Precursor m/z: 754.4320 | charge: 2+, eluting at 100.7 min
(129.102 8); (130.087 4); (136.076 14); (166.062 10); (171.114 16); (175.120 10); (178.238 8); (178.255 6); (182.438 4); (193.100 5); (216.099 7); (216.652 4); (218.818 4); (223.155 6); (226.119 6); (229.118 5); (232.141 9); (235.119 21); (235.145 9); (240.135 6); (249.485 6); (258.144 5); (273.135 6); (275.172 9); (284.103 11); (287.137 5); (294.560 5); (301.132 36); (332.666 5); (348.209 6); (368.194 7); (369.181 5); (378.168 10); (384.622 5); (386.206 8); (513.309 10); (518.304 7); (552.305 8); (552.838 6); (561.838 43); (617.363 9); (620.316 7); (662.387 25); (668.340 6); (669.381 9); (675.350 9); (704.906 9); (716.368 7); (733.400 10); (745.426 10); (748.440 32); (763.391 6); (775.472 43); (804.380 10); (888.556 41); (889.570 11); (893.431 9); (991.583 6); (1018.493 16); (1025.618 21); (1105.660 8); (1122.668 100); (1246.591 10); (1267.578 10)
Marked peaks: y1 +R 175.12, y6 662.39, y7 +I 775.47, y8 +L 888.56, y9 +H 1025.62, y9 2+ 513.31, y10 +P 1122.67, y10 2+ 561.84, y12 2+ +SQ 669.38, y13 2+ +A 704.91, b2 +VA 171.11, b3 +S 258.14, b4 +Q 386.21, b6 +PH 620.32, b7 +L 733.40, y10-H2O 2+ 552.84, y11-NH3 2+ 617.36, b3-H2O 240.14, b4-H2O 368.19, b4-NH3 369.18, b7-NH3 716.37, prec-H2O 2+ 745.43, int(SQ) 216.10, int(QP) 226.12, int(PH) 235.12, int(ASQ) 287.14
Putative IDs:
* VASQPHLITSLVSR, very strong, 99%
Modified residues: none | Theoretical neutral mass: 1506.8518 Da | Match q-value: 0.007 | From protein: Probable 4-aminobutyrate aminotransferase, mitochondrial (gta-1, Q21217) | Location: 99-112 | Taxon: Caenorhabditis elegans | Observed mass: 1506.849 Da

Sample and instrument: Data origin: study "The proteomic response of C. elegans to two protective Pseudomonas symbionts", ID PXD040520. The analysed material came from Caenorhabditis elegans. Cleavage enzyme: trypsin. Fragmentation by HCD; spectra measured on Orbitrap Fusion Lumos.